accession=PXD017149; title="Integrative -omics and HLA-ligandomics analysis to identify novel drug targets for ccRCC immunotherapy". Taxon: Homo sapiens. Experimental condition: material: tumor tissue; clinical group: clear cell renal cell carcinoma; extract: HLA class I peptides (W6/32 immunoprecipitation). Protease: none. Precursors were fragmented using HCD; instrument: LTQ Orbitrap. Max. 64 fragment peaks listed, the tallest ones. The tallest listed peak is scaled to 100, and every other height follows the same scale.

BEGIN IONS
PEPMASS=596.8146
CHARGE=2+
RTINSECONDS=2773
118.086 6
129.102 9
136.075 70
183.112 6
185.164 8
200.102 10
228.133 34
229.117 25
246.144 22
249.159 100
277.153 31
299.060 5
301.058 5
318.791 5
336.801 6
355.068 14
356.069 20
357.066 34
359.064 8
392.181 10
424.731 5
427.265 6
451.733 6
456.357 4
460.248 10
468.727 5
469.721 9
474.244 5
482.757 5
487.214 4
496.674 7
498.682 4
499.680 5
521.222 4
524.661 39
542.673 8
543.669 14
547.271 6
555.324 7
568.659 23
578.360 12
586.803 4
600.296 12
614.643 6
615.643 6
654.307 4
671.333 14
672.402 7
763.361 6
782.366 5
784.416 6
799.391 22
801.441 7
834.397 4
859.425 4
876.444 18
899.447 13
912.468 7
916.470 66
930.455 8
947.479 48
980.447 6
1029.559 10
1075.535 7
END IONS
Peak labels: 118.086 = y1 +V; 246.144 = y2 +Q; 672.402 = y6; 801.441 = y7 +E; 916.470 = y8 +D; 1029.559 = y9 +L; 277.153 = b2 +YL; 392.181 = b3 +D; 521.222 = b4 +E; 763.361 = b6 +KN; 876.444 = b7 +L; 947.479 = b8 +A; 474.244 = b8++; 1075.535 = b9 +Q; 228.133 = y2-H2O; 229.117 = y2-NH3; 784.416 = y7-NH3; 899.447 = y8-NH3; 930.455 = b8-NH3; 249.159 = a2; 200.102 = int. AQ; 427.265 = int. KNLA; 487.214 = int. DEKN; 136.075 = imm. Y
Peptide call: YLDEKNLAQV
P(correct): 0.99
Alternatives: none in contention
Modifications: none
Molecular formula: C53H85N13O18
Theoretical neutral mass: 1191.6136 Da
Cleavages seen: 8 of 9
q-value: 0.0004
Taxon: Homo sapiens
Neutral mass: 1191.615 Da
Order not shown by the fragments: K5-N6